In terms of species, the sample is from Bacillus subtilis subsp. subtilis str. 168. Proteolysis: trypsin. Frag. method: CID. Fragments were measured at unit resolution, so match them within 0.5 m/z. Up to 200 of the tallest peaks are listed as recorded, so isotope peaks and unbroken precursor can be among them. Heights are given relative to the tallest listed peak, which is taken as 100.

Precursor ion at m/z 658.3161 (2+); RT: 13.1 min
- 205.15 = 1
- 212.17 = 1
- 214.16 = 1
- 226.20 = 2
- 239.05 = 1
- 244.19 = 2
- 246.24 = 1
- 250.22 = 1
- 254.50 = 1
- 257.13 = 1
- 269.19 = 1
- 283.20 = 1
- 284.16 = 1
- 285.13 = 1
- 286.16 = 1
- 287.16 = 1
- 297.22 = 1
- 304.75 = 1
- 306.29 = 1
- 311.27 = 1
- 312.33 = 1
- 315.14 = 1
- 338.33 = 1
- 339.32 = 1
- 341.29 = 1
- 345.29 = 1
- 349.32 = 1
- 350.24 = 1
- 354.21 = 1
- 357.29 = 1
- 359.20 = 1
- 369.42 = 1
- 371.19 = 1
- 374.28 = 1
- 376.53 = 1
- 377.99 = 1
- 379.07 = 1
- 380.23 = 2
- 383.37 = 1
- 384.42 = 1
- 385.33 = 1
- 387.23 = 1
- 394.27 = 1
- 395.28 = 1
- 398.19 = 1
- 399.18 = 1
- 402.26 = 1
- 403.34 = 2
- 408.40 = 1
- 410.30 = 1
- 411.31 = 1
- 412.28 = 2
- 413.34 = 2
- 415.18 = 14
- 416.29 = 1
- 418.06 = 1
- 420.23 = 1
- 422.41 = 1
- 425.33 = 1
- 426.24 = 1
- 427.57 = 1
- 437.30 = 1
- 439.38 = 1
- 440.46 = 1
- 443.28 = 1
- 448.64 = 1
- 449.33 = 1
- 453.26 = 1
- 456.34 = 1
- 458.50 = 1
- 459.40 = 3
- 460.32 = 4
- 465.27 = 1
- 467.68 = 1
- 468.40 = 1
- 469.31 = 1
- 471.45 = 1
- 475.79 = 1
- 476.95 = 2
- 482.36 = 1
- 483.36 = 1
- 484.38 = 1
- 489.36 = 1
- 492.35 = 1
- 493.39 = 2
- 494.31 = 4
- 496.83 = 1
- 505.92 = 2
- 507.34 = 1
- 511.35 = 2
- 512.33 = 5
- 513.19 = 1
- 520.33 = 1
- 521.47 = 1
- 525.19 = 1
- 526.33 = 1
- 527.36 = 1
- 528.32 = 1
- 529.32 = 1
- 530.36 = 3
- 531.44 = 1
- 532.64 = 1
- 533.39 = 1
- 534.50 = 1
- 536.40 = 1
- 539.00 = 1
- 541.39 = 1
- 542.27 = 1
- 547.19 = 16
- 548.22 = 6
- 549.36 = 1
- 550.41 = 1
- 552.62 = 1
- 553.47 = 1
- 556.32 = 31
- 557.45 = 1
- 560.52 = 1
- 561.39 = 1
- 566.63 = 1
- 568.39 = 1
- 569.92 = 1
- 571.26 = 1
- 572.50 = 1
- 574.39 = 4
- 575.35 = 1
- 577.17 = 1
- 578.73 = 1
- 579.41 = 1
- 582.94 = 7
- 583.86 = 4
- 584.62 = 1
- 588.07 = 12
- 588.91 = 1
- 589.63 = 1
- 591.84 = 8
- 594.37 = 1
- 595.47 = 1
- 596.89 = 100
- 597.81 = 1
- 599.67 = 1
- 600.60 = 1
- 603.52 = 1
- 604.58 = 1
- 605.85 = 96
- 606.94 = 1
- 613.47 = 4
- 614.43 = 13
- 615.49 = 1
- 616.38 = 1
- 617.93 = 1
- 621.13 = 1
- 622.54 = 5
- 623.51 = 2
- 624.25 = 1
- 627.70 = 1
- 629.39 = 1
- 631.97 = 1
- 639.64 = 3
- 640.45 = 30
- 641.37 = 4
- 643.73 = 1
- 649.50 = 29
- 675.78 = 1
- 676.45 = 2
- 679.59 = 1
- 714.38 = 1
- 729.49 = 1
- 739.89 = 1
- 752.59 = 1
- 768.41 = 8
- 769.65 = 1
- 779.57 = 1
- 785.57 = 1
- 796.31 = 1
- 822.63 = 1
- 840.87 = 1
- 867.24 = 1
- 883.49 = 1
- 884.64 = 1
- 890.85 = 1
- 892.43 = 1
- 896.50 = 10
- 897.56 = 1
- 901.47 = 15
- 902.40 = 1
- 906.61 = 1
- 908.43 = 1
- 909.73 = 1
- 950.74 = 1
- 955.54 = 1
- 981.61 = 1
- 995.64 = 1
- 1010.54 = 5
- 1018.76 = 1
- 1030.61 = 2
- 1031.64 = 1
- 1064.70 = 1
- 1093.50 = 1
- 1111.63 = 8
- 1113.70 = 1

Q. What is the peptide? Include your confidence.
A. {"REEPQQQNTVS": "99%"}

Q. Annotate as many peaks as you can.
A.
mz,ion
415.18,b3
416.29,b3 13C
494.31,b4-H2O
512.33,b4
513.19,b4 13C
530.36,y5-H2O
531.44,y5-H2O 13C
556.32,b9^2
596.89,b10-H2O^2
605.85,b10^2
640.45,b5
641.37,b5 13C
649.50,p-H2O^2
768.41,b6
896.50,b7
897.56,b7 13C
901.47,y8
902.40,y8 13C
1010.54,b8
1111.63,b9

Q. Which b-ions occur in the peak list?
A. b3, b4, b5, b6, b7, b8, b9 and b10.

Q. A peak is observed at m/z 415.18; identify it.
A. The peak at m/z 415.18 is the ion b3, which here means the first 3 residues (REE), charge 1+.

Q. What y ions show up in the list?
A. y8.

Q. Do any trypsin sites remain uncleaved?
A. Cleavage did not occur after R1; the total is 1.